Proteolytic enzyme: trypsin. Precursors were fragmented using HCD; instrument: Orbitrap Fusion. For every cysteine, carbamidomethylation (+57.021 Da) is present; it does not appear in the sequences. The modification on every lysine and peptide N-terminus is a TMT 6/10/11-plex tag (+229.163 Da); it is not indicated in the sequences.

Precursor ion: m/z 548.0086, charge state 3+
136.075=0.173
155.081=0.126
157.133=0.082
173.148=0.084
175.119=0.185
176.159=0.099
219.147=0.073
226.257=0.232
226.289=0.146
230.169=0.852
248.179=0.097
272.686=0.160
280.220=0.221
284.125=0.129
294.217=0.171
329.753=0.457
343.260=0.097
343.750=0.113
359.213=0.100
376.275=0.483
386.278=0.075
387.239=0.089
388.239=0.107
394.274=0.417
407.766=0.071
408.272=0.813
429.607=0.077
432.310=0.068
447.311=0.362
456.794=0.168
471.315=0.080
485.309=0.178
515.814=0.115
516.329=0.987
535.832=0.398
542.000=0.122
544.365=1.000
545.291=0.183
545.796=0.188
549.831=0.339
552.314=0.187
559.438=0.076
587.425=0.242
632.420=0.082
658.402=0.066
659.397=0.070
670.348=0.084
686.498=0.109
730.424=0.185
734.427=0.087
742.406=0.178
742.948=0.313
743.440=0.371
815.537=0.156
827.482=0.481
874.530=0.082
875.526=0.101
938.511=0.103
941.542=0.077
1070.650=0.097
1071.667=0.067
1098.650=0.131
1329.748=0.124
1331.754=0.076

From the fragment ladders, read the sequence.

The precursor at m/z 548.0086, charge 3+, has a neutral mass of 1641.004 Da.

y series, read from the C-terminus, starting from water plus a proton (19.018):
y1 376.275: +357.257 = K(+229.16)
y2 447.311: +71.036 = A
y3 544.365: +97.054 = P
y5 730.424: +186.059 = possibly A + D, or E + G
y6 827.482: +97.058 = P
From the final y ion to the full peptide (MH+): 814.53 = an unresolved gap

b ladder (N-terminus first), start = proton (1.007):
b1 587.425: +586.418 = K(+229.16) with the terminal +229.16
b2 686.498: +99.073 = V
b3 815.537: +129.039 = E
b? 1098.650: +283.113 = possibly P + W
From: last b ion; to: whole peptide (MH+ - H2O); difference: 525.35 = an unresolved gap

Partial sequence: KVEP<186.059>PAK.

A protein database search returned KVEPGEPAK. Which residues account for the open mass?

Gap 186.059 -> GE (186.064)
The peptide's calculated mass is 1641.007 Da.

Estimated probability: 0.99
Identified fragments: internal PG 155.081, whole tag 230.169, y3++ 272.686, internal EPG 284.125, b1++ 294.217, b2++ 343.750, y1 376.275, b3++ 408.272, y2 447.311, b4++ 456.794, b5++ 485.309, parent-H2O+++ 542.000, y3 544.365, b6++ 549.831, a1 559.438, b1 587.425, b2 686.498, y5 730.424, b3 815.537, y6 827.482, y7-H2O 938.511, b6 1098.650